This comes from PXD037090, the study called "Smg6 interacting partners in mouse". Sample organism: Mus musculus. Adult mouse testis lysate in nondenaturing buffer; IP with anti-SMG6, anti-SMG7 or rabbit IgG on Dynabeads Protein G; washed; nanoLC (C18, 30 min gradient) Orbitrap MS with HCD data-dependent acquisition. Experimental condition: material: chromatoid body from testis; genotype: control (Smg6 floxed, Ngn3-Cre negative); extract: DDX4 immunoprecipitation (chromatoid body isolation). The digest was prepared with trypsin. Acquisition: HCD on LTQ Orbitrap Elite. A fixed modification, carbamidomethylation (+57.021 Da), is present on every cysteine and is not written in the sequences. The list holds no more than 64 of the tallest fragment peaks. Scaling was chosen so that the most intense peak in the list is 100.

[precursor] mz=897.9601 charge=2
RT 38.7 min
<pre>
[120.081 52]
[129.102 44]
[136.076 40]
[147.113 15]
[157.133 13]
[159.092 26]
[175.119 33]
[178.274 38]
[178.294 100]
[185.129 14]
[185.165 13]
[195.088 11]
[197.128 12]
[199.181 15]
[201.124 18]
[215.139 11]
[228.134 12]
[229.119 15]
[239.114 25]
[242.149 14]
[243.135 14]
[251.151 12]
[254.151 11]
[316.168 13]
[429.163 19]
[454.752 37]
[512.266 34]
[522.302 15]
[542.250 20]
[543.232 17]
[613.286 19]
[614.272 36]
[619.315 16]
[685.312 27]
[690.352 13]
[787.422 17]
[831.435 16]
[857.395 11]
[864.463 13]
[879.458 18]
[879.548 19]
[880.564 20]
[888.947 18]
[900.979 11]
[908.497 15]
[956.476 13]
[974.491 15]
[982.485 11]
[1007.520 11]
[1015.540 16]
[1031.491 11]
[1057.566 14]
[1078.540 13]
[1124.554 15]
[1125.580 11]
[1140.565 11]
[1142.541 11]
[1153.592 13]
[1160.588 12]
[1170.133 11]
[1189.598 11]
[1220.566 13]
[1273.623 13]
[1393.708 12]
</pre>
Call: AIMIEVDDRTEAYLR (very likely, 95%)
Mods: none; Chemical formula: C77H127N21O26S; Monoisotopic mass: 1793.8982 Da; Error: +4.2 ppm; Explained intensity: 21%; Bond coverage: 7 of 14; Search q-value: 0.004; Observed mass: 1793.906 Da
Assignments:
<pre>
[120.081 52] <unassigned>
[129.102 44] <unassigned>
[136.076 40] <imm. Y>
[147.113 15] <unassigned>
[157.133 13] <a2>
[159.092 26] <unassigned>
[175.119 33] <y1>
[178.274 38] <unassigned>
[178.294 100] <unassigned>
[185.129 14] <b2>
[185.165 13] <unassigned>
[195.088 11] <unassigned>
[197.128 12] <unassigned>
[199.181 15] <unassigned>
[201.124 18] <unassigned>
[215.139 11] <unassigned>
[228.134 12] <unassigned>
[229.119 15] <unassigned>
[239.114 25] <unassigned>
[242.149 14] <unassigned>
[243.135 14] <unassigned>
[251.151 12] <unassigned>
[254.151 11] <unassigned>
[316.168 13] <b3>
[429.163 19] <unassigned>
[454.752 37] <y7^2>
[512.266 34] <y8^2>
[522.302 15] <y4>
[542.250 20] <unassigned>
[543.232 17] <unassigned>
[613.286 19] <unassigned>
[614.272 36] <unassigned>
[619.315 16] <y10^2>
[685.312 27] <unassigned>
[690.352 13] <unassigned>
[787.422 17] <unassigned>
[831.435 16] <unassigned>
[857.395 11] <unassigned>
[864.463 13] <unassigned>
[879.458 18] <unassigned>
[879.548 19] <unassigned>
[880.564 20] <unassigned>
[888.947 18] <precursor-H2O^2>
[900.979 11] <unassigned>
[908.497 15] <y7>
[956.476 13] <unassigned>
[974.491 15] <unassigned>
[982.485 11] <unassigned>
[1007.520 11] <unassigned>
[1015.540 16] <unassigned>
[1031.491 11] <unassigned>
[1057.566 14] <unassigned>
[1078.540 13] <unassigned>
[1124.554 15] <unassigned>
[1125.580 11] <unassigned>
[1140.565 11] <unassigned>
[1142.541 11] <unassigned>
[1153.592 13] <unassigned>
[1160.588 12] <unassigned>
[1170.133 11] <unassigned>
[1189.598 11] <unassigned>
[1220.566 13] <unassigned>
[1273.623 13] <b11>
[1393.708 12] <unassigned>
</pre>